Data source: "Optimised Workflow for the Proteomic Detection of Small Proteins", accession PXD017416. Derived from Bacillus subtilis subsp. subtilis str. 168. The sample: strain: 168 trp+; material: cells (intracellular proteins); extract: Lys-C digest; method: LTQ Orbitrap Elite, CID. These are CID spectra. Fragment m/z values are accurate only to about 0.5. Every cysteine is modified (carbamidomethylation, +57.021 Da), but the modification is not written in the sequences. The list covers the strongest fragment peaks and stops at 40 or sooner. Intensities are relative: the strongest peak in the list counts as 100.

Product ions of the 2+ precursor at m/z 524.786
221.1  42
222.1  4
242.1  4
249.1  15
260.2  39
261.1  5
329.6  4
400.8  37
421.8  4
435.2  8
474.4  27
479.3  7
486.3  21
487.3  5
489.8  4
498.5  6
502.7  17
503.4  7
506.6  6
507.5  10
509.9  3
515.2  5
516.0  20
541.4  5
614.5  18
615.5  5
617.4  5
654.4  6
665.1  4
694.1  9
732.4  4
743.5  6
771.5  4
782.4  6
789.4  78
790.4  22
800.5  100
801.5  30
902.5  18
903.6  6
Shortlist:
* TFGEKPELK: 99%
Modified residues: none
Elemental formula: C48H77N11O15
Calculated monoisotopic mass: 1047.5601 Da
Matched intensity: 82%
Cleavages seen: 7 of 8
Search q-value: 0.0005
Protein's organism: Bacillus subtilis
Peaks accounted for: {"221.1": "a2", "242.1": "y2-18", "249.1": "b2", "260.2": "y2", "400.8": "y7^2", "435.2": "b4", "474.4": "y8^2", "486.3": "y4", "487.3": "y4 M+1", "516.0": "prec-18^2", "614.5": "y5", "615.5": "y5 M+1", "743.5": "y6", "771.5": "b7-18", "782.4": "y7-18", "789.4": "b7", "790.4": "b7 M+1", "800.5": "y7", "801.5": "y7 M+1", "902.5": "b8", "903.6": "b8 M+1"}